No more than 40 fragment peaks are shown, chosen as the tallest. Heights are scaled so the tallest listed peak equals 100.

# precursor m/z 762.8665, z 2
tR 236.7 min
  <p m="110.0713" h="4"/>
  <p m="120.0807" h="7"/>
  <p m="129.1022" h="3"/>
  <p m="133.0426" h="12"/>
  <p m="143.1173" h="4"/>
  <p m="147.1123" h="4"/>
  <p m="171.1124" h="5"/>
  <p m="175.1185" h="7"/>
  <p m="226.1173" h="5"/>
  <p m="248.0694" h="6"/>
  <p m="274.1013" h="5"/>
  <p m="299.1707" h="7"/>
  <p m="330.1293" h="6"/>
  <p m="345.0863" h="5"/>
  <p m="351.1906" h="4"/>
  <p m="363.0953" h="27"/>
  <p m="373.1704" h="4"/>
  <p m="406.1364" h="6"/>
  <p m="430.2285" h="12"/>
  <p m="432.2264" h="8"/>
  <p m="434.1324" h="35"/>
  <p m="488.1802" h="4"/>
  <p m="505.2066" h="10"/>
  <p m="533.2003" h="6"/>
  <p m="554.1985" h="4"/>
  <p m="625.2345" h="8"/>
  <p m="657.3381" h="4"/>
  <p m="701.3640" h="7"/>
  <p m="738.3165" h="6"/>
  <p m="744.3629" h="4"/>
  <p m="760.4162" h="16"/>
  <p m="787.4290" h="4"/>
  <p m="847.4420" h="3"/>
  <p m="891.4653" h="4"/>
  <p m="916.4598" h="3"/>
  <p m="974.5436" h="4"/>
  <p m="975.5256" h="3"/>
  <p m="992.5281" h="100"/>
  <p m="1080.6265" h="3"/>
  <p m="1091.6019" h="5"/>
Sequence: C[+57.0215]SDAVPGGLFGFAAR (90%)
PTMs: carbamidomethylation on C1
Chemical formula: C67H101N19O20S
Calculated mass: 1523.7191 Da
Precursor mass error: -0.4 ppm
Share of listed intensity explained: 65%
Backbone bonds with an ion: 5 of 14
From protein: Gem-associated protein 5 (GEMIN5, Q8TEQ6)
Organism: Homo sapiens
Observed mass: 1523.718 Da
Fragment assignments: 120.0807 = immonium F; 133.0426 = a(1); 143.1173 = AV-28 internal; 171.1124 = AV internal; 175.1185 = y(1); 248.0694 = b(2); 274.1013 = SDA internal; 345.0863 = b(3)-18; 363.0953 = b(3); 373.1704 = SDAV internal; 406.1364 = a(4); 434.1324 = b(4); 505.2066 = a(5); 533.2003 = b(5); 992.5281 = y(10); 1091.6019 = y(11)

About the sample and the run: Sample source (organism): Homo sapiens. Sample details: strain: K562; treatment: none (nuclear proteome); extract: nuclear extract, FASP digest; method: label-free, SAX fractionation; fraction: SAX pH 11. The sample was digested using trypsin. Method used for fragmentation: HCD.